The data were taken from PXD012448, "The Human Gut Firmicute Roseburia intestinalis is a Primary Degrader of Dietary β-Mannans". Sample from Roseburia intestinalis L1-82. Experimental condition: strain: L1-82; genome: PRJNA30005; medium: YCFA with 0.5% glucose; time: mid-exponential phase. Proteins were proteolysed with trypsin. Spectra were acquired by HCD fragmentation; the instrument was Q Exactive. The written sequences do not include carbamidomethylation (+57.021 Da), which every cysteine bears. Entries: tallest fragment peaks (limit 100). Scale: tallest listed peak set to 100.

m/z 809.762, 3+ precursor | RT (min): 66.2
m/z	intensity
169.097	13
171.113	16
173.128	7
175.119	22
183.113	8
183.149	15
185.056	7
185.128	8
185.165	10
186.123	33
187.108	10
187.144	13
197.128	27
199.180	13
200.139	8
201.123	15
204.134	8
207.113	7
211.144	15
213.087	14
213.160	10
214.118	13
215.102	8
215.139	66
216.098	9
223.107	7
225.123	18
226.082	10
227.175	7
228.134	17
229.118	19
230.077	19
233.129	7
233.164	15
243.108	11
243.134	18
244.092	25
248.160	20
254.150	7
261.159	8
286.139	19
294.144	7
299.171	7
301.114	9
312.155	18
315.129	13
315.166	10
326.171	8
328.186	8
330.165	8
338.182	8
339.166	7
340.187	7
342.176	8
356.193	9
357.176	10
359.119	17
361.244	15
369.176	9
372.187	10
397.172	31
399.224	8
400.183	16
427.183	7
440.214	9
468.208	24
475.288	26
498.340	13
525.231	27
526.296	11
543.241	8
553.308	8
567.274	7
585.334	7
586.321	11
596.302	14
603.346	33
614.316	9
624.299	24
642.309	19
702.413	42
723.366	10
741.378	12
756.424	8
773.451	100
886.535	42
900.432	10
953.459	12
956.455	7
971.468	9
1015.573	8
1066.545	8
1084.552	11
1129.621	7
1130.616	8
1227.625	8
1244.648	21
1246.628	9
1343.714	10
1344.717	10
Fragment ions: y2+ 248.160, y3+ 361.244, y4+ 475.288, y5+ 603.346, y6+ 702.413, y7+ 773.451, y8+ 886.535, y9+ 1015.573, y10+ 1129.621, y11+ 1244.648, y12+ 1343.714, b2+ 243.134, b6+ 543.241, b7+ 642.309, b8+ 741.378, b10+ 971.468, b11+ 1084.552, y5-H2O+ 585.334, y5-NH3+ 586.321, y7-NH3+ 756.424, y11-NH3+ 1227.625, y11-NH3++ 614.316, b2-H2O+ 225.123, b4-H2O+ 397.172, b5-H2O+ 468.208, b6-H2O+ 525.231, b7-H2O+ 624.299, b8-H2O+ 723.366, b10-H2O+ 953.459, b11-H2O+ 1066.545, a2+ 215.139, a3+ 330.165, internal-AV 171.113, internal-IA 185.128, internal-LV-CO 185.165, internal-VD-CO 187.108, internal-VQ-CO 200.139, internal-LN[Deamidated]-CO 201.123, internal-LV 213.160, internal-VD 215.102, internal-NE-CO 216.098, internal-NE-H2O 226.082, internal-VQ 228.134, internal-LN[Deamidated] 229.118, internal-DN 230.077, internal-QN 243.108, internal-NE 244.092, internal-LN[Deamidated]G 286.139, internal-AVQ 299.171, internal-N[Deamidated]GAG 301.114, internal-VVE 328.186, internal-NEI-H2O 339.166, internal-VQN 342.176, internal-QNL 356.193, internal-NEI 357.176, internal-DNE 359.119, y10+ M+1 1130.616, y12+ M+1 1344.717
Likeliest peptide: ELN[Deamidated]GAGVVETLVDNEIAVQNLTK, probability 0.35